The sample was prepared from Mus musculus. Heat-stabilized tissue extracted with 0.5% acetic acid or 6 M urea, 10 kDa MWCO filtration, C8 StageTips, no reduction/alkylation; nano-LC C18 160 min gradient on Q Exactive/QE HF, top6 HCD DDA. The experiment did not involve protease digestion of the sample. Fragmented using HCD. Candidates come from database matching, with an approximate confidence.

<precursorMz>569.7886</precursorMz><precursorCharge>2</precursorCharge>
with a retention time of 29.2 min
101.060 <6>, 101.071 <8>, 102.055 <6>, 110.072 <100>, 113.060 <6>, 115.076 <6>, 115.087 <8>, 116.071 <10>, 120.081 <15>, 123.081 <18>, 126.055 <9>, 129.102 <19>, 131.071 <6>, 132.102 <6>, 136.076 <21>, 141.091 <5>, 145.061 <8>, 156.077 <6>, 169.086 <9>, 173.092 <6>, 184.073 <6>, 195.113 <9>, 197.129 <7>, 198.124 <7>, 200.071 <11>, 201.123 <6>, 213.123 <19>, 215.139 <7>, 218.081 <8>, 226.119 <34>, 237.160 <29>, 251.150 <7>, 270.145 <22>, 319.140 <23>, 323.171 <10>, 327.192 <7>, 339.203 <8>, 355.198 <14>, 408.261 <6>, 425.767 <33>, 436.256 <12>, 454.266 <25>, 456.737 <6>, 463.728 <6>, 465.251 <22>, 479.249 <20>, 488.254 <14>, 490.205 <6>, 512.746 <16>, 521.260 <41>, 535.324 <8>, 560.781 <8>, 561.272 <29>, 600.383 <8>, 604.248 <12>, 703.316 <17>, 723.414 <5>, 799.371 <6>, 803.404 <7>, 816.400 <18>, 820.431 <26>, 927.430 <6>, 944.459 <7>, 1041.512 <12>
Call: PPQIVNGNHY
How sure: near certain
Mods: none; Formula: C51H75N15O15; Theoretical neutral mass: 1137.5567 Da; Precursor error: +5.2 ppm; Backbone bonds with an ion: 8 of 9; Taxon: Mus musculus; Neutral mass: 1137.563 Da
Annotated peaks: [(101.071, "imm. Q"), (110.072, "imm. H"), (136.076, "imm. Y"), (195.113, "b2+"), (198.124, "int(PQ-CO)"), (226.119, "int(PQ)"), (319.140, "y2+"), (323.171, "b3+"), (339.203, "int(PQI)"), (408.261, "a4+"), (436.256, "b4+"), (479.249, "b9++"), (490.205, "y4+"), (512.746, "y9-NH3++"), (521.260, "y9++"), (535.324, "b5+"), (560.781, "p-H2O++"), (561.272, "p-NH3++"), (604.248, "y5+"), (703.316, "y6+"), (799.371, "y7-NH3+"), (803.404, "b8-NH3+"), (816.400, "y7+"), (820.431, "b8+"), (927.430, "y8-NH3+"), (944.459, "y8+"), (1041.512, "y9+")]